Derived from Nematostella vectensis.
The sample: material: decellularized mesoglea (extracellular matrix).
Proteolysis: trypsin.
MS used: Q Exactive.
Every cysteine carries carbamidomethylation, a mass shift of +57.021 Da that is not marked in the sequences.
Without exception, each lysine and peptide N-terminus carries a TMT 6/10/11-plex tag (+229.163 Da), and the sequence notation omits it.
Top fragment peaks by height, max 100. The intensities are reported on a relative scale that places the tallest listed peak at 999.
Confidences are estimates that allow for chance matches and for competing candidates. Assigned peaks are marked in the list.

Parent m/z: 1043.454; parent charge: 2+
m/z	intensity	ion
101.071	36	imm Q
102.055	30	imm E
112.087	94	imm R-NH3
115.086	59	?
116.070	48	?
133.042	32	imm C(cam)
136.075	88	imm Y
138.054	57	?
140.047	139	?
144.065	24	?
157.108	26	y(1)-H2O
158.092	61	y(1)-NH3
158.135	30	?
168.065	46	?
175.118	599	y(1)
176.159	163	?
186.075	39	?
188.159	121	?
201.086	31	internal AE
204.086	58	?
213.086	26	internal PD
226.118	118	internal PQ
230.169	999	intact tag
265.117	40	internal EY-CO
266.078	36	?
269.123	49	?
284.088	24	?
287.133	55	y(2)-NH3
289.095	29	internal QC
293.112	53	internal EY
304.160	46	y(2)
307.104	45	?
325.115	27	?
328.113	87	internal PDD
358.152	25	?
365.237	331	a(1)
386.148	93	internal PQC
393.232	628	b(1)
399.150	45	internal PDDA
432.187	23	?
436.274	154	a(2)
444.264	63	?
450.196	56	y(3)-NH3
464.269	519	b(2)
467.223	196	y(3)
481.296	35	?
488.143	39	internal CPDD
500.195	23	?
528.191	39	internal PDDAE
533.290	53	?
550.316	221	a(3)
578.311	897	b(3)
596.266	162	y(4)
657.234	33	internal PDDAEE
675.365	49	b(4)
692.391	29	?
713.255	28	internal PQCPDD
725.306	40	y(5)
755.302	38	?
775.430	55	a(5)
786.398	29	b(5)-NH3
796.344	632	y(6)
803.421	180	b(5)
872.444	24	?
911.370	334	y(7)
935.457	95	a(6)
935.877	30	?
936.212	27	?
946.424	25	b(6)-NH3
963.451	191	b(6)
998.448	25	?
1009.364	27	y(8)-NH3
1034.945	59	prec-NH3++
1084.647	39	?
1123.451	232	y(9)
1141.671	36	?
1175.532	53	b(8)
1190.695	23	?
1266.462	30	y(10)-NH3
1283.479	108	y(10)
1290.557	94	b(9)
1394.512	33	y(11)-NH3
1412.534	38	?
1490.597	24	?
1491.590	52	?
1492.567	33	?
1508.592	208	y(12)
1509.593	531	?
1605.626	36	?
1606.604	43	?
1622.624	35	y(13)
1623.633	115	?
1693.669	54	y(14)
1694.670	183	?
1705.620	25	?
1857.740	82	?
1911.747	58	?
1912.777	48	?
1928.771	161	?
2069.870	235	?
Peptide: YANPQCPDDAEEYER
Confidence: confident
Also possible: nothing close
PTMs: only the fixed ones; Calculated monoisotopic mass: 2084.8948 Da; Intensity explained: 73%; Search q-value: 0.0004; Species: Nematostella vectensis; Observed mass: 2084.893 Da; Order taken from the database: P7-D8